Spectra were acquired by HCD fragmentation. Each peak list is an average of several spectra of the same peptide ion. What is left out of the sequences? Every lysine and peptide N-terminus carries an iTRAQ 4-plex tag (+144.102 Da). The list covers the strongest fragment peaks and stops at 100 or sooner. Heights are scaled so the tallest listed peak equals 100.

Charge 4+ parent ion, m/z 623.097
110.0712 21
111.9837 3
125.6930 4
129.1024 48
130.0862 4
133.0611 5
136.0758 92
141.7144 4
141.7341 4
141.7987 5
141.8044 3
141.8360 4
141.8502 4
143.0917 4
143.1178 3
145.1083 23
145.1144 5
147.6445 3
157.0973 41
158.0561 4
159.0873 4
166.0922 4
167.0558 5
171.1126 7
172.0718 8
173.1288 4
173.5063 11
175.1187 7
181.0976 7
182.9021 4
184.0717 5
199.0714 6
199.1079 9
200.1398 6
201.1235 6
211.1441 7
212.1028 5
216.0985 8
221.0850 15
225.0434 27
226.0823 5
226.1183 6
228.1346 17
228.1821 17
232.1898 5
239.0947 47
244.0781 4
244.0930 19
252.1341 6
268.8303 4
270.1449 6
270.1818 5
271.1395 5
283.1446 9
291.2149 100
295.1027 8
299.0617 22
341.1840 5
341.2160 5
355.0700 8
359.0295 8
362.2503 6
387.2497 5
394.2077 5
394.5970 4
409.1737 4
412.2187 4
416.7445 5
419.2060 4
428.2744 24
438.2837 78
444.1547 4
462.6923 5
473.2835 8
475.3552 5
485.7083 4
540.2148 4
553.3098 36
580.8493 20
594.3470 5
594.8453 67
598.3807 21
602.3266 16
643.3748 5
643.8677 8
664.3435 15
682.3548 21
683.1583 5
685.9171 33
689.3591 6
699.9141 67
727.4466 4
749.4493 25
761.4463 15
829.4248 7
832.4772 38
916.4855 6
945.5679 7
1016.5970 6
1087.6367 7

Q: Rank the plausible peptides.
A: LTNESLNKPLVYFEDFK
Match confidence: 99%

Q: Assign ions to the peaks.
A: 136.0758 Y immonium, 145.1083 tag ion, 173.1288 SL-28 internal, 200.1398 LN-28 internal, 201.1235 SL internal, 211.1441 PL internal, 216.0985 TN internal, 226.0823 NE-18 internal, 228.1346 LN internal, 244.0930 NE internal, 291.2149 y1, 387.2497 NK internal, 438.2837 y2, 473.2835 b3, 553.3098 y3, 594.8453 b8(2+), 602.3266 b4, 643.3748 b9(2+), 643.8677 b9(2+)+i, 664.3435 y4-18, 682.3548 y4, 689.3591 b5, 699.9141 b10(2+), 749.4493 b11(2+), 829.4248 y5, 916.4855 b7

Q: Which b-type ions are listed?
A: b3, b4, b5, b7, b8, b9, b10 and b11.